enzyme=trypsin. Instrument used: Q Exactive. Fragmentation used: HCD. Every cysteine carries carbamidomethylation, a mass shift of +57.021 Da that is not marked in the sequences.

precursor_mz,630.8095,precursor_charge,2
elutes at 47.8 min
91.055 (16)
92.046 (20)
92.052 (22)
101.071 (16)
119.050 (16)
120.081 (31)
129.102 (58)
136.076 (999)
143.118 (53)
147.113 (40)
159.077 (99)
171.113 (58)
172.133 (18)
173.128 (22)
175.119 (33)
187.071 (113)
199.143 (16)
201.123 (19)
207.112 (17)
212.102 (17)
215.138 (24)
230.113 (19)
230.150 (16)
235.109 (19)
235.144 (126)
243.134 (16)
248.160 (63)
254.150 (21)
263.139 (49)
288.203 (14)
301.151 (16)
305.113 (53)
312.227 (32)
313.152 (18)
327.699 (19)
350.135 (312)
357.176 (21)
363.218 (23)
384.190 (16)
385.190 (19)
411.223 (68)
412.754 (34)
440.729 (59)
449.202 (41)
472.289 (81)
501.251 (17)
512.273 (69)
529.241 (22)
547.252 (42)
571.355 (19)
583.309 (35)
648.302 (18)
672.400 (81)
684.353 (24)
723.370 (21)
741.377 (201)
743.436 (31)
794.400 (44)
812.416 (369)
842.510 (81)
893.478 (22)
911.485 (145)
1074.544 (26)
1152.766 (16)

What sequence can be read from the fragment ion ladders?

Neutral precursor mass: 1259.604 Da, from m/z 630.8095 at charge 2+.

y ions, from the C-terminus, starting at water plus a proton (19.018):
y1 147.113: +128.095 = K
y2 248.160: +101.047 = T
y3 411.223: +163.063 = Y
y4 512.273: +101.050 = T
y5 583.309: +71.036 = A
y6 684.353: +101.044 = T
y7 741.377: +57.024 = G
y8 812.416: +71.039 = A
y9 911.485: +99.069 = V
y10 1074.544: +163.059 = Y
From the final y ion to the whole peptide (MH+): 186.07 = possibly W, or A + D, or E + G (order not shown)

Series: b; read from: N-terminus; start: a proton (1.007):
b? 187.071: +186.064 = possibly W, or A + D, or E + G (order not shown)
b? 350.135: +163.064 = Y
b? 449.202: +99.067 = V

From these steps alone: [gap 186.064]YVAGTATYTK.

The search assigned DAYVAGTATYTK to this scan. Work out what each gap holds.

186.064 = DA (calculated 186.064)
Whole peptide: calculated 1259.603 Da, measured 1259.604.

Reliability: 99%
Annotation: y1 +K = 147.11 | y2 +T = 248.16 | y3 +Y = 411.22 | y4 +T = 512.27 | y5 +A = 583.31 | y6 +T = 684.35 | y7 +G = 741.38 | y8 +A = 812.42 | y9 +V = 911.49 | y10 +Y = 1074.54 | b2 +DA = 187.07 | b3 +Y = 350.14 | b4 +V = 449.20 | y1-H2O = 129.10 | y2-H2O = 230.15 | y7-H2O = 723.37 | y8-H2O = 794.40 | y9-H2O = 893.48 | a2 = 159.08 | int. VA-CO = 143.12 | int. VA = 171.11 | int. AY-CO = 207.11 | int. AGT-H2O = 212.10 | int. AGT = 230.11 | int. AY = 235.11 | int. YV-CO = 235.14 | int. YV = 263.14 | int. AGTA = 301.15 | imm Y = 136.08